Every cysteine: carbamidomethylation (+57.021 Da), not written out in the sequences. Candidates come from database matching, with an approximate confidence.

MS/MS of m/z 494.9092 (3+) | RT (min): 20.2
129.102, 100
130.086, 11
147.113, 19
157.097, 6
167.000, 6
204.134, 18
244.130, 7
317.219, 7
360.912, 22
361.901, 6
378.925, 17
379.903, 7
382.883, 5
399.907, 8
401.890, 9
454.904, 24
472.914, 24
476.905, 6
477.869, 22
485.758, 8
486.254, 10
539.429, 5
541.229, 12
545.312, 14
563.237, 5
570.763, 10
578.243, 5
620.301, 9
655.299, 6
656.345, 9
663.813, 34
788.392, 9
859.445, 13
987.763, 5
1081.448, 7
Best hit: GVSVHRDDCPNVK
Probability correct: 90%
Modified residues: only the fixed ones; Monoisotopic mass: 1481.7045 Da; Precursor mass error: +0.8 ppm; Backbone bonds with an ion: 4 of 12; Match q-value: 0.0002; Protein: GTP pyrophosphokinase (BATR1942_11530, A0ABM5LZJ3); Protein positions: 620-632; Protein's organism: Bacillus atrophaeus; Order not fixed by the main ion series: G1-V2, H5-V12
Annotation: [(147.11, "y1"), (570.76, "y9++"), (620.30, "y10++"), (663.81, "y11++"), (157.10, "b2"), (244.13, "b3"), (130.09, "y1-NH3"), (655.30, "y11-NH3++"), (129.10, "a2")]

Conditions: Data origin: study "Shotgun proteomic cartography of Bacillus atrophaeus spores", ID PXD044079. The biological source of the sample is Bacillus atrophaeus ATCC 9372. Protein digestion was performed with trypsin. Note that the instrument was Q Exactive HF.